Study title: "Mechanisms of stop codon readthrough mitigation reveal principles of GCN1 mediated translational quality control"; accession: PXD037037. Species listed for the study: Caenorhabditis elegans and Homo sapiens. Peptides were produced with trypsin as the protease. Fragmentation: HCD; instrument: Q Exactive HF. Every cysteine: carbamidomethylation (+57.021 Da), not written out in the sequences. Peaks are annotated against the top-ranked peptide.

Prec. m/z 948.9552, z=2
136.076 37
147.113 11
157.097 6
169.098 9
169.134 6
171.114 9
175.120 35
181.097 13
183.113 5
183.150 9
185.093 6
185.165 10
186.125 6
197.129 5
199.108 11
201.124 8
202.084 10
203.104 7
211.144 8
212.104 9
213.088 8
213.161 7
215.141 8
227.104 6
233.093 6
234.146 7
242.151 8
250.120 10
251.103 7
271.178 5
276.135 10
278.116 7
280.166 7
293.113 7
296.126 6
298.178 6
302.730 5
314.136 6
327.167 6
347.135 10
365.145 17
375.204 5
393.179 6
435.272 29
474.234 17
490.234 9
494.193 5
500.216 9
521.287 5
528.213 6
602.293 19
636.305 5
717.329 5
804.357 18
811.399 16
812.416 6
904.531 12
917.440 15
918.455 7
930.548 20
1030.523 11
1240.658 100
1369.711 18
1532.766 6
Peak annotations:
mz,ion
175.120,y1 +R
602.293,y4 +TYY
717.329,y5 +D
804.357,y6 +S
917.440,y7 +I
1030.523,y8 +L
1240.658,y10 +PL
1369.711,y11 +E
1532.766,y12 +Y
251.103,b2 +YS
365.145,b3 +N
528.213,b4 +Y
233.093,b2-H2O
347.135,b3-H2O
500.216,a4
183.113,internal-IS-H2O
183.150,internal-PL-CO
199.108,internal-EP-CO
201.124,internal-IS
202.084,internal-SN
211.144,internal-PL
227.104,internal-EP
250.120,internal-NY-CO
278.116,internal-NY
293.113,internal-YE
494.193,internal-SNYE
136.076,Imm-Y
Likeliest peptide: YSNYEPLLISDTYYR
Conf.: 99%
Modified residues: none
Formula: C88H125N19O28
Mass error: +0.9 ppm
Bond coverage: 10 of 14
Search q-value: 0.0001
Source protein: Protein hsr-9 (hsr-9, Q7JKP6)
Location: 977-991
Measured neutral mass: 1895.896 Da
Residues whose order the peaks leave open: Y1-S2, P6-L7, T12-Y14